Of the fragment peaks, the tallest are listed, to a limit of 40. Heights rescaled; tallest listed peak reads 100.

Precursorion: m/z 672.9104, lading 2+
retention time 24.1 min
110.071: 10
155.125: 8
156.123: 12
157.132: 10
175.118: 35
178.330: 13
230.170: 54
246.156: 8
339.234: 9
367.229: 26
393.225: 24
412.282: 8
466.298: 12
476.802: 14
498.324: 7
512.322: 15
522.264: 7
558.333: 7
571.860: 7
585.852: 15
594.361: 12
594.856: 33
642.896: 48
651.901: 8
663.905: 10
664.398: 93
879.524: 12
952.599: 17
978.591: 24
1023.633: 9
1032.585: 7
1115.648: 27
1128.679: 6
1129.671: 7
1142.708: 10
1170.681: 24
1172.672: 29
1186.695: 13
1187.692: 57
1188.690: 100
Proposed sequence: [TMT6plex]-HVK[TMT6plex]EAFR
Match confidence: 99%
Next best: none in contention
Intensity explained: 46%
Bonds covered: 6 of 6
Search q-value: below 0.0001
Protein's organism: Homo sapiens
Precursor neutral mass: 1343.806 Da
Peaks accounted for:
| m/z | ion |
|---|---|
| 175.118 | y1 |
| 393.225 | y3 |
| 522.264 | y4 |
| 879.524 | y5 |
| 978.591 | y6 |
| 367.229 | b1 |
| 466.298 | b2 |
| 952.599 | b4 |
| 476.802 | b4²⁺ |
| 1023.633 | b5 |
| 512.322 | b5²⁺ |
| 585.852 | b6²⁺ |
| 339.234 | a1 |
| 663.905 | parent-H2O²⁺ |
| 664.398 | parent-NH3²⁺ |
| 110.071 | Imm-H |
| 230.170 | intact tag |

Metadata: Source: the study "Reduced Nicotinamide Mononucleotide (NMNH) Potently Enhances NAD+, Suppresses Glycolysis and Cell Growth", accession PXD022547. Sample species: Homo sapiens. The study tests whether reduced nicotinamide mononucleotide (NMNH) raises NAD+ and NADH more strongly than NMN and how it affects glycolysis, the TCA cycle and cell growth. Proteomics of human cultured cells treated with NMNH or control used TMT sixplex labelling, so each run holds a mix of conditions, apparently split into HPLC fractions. Sample details: material: cultured cells. Protein cleavage by trypsin. The instrument was Orbitrap Fusion Lumos, and the fragmentation method was HCD.